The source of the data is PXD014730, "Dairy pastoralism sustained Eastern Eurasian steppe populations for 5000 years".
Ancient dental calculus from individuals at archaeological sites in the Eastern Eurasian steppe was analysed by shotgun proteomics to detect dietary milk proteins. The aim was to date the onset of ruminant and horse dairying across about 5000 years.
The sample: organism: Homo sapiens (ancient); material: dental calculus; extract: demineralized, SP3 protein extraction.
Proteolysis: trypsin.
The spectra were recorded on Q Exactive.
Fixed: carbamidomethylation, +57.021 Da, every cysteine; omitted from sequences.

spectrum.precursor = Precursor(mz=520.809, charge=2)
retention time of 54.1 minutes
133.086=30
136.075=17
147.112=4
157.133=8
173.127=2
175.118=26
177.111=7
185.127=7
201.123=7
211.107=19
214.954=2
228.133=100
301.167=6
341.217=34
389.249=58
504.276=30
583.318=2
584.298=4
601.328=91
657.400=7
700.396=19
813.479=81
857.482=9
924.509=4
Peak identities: {"175.12": "y1", "389.25": "y3", "504.28": "y4", "601.33": "y5", "301.17": "y5++", "700.40": "y6", "813.48": "y7", "228.13": "b2", "341.22": "b3", "583.32": "y5-H2O", "584.30": "y5-NH3", "924.51": "y8-NH3", "211.11": "b2-NH3"}
Putative peptide: VQIVPDLTR [firm]
Calculated monoisotopic mass: 1039.6026 Da
Intensity explained: 83%
Cleavages seen: 6 of 8
Residues the ladder does not order: V1-Q2, L7-T8